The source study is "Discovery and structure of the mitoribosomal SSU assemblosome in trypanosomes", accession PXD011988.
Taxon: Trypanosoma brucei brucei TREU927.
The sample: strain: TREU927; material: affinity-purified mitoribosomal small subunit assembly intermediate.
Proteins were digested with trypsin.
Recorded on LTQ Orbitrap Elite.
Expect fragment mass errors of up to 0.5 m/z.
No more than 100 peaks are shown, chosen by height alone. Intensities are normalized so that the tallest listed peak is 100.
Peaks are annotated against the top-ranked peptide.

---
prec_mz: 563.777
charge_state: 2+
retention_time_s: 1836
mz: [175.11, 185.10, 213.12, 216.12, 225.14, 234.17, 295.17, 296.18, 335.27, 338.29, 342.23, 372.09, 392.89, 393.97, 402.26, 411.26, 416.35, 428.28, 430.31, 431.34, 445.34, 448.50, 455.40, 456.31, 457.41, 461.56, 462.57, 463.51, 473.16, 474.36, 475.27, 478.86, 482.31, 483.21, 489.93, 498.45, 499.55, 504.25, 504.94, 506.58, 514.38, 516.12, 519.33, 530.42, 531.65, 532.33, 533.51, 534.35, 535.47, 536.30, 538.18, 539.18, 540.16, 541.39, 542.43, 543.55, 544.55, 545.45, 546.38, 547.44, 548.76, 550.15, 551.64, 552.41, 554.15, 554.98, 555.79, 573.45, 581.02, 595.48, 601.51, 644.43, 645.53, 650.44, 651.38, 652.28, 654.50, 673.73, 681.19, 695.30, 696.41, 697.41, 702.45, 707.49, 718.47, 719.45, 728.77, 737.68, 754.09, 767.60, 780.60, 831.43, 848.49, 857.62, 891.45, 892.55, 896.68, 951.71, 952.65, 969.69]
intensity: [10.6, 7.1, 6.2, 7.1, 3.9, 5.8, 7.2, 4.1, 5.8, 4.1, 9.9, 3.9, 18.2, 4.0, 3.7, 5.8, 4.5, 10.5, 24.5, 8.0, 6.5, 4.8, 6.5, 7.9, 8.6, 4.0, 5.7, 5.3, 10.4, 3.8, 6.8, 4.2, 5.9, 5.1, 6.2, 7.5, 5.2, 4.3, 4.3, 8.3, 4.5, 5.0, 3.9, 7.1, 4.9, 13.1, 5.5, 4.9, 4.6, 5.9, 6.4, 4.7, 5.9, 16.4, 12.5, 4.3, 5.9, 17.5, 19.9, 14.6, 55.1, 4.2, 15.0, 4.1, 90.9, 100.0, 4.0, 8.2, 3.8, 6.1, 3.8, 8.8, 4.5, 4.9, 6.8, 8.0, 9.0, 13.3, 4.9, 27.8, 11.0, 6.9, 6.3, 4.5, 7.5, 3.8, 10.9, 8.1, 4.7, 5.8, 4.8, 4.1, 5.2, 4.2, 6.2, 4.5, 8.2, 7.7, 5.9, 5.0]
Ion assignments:
| m/z | ion |
|---|---|
| 175.11 | y1 |
| 342.23 | y3-H2O |
| 475.27 | y4 |
| 482.31 | b5 |
| 532.33 | y5 |
| 533.51 | y5 isotope |
| 554.98 | parent-H2O^2+ |
| 652.28 | b7 |
| 702.45 | y7 |
| 831.43 | y8 |
Hits:
1. [-17.0265]-QAIEGLGDGQR (0.98)
Modifications: cyclisation to pyroglutamate on the N-terminus; Molecular formula: C46H75N15O18; Calculated mass: 1125.5415 Da; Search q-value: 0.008; Observed mass: 1125.539 Da; Stretches of unproven order: Q1-I3, D8-Q10